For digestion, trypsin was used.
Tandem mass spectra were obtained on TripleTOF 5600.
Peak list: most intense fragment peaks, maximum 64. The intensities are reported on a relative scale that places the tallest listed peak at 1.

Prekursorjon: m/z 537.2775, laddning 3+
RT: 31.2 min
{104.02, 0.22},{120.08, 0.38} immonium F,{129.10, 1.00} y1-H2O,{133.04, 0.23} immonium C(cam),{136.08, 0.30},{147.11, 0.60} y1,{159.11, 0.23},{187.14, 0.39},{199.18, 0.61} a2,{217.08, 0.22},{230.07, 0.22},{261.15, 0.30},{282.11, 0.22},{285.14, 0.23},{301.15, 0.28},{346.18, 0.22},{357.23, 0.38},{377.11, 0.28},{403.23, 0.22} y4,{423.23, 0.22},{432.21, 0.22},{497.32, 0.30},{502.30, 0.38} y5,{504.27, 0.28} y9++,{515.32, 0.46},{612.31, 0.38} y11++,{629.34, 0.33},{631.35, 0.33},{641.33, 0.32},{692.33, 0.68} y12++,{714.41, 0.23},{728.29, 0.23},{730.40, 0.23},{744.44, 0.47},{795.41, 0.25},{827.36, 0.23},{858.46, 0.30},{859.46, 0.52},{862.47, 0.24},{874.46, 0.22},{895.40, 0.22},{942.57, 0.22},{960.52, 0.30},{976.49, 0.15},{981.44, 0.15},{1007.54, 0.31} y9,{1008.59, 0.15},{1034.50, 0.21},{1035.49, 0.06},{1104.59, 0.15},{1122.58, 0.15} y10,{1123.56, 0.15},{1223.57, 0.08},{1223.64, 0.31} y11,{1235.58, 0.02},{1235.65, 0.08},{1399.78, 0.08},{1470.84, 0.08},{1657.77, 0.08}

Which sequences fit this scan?
ILC[Carbamidomethyl]TDTEFKVAANK (very high, 99%)